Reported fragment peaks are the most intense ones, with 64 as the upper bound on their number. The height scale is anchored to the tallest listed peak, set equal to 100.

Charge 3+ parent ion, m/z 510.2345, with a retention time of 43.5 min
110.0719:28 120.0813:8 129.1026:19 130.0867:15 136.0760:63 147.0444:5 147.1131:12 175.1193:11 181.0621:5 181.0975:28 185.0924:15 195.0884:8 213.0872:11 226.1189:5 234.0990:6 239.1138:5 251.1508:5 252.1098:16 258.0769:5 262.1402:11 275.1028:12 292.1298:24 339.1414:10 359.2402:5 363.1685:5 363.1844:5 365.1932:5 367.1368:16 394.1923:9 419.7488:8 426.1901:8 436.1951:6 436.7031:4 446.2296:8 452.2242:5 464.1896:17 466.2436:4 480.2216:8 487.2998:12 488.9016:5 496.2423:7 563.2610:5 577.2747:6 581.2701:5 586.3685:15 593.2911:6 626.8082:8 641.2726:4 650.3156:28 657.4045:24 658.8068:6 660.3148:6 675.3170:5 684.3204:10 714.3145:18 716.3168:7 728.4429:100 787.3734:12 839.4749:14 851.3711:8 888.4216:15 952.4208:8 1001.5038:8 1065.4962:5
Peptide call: PDGGHLTHGFM(ox)TDK (near certain, 99%)
Modifications: oxidation on M11
Matched intensity: 46%
From protein: Serine hydroxymethyltransferase, cytosolic (SHMT1, P34896)
Protein positions: 144-157
Marked peaks: y6-64 = 650.3156; Imm-H = 110.0719; y1-18 = 129.1026; y6 = 714.3145; b5 = 464.1896; int. DGGH = 367.1368; int. GGH = 252.1098; a2 = 185.0924; y8-64 = 888.4216; y1-17 = 130.0867; y1 = 147.1131; y7-64 = 787.3734; b2 = 213.0872; y2 = 262.1402; y13-64(2+) = 684.3204; y7-64(2+) = 394.1923; y7 = 851.3711; y12-64(2+) = 626.8082; y8 = 952.4208; Imm-F = 120.0813; y9-64 = 1001.5038; y7(2+) = 426.1901; y13(2+) = 716.3168; b7-18 = 660.3148; a5 = 436.1951; y5-64 = 593.2911; y12(2+) = 658.8068; b6 = 577.2747; int. GGHL = 365.1932; y3 = 363.1844; precursor-64(3+) = 488.9016; y9 = 1065.4962; b9(2+) = 436.7031

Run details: In terms of species, the sample is from Homo sapiens. Fragmentation technique: HCD.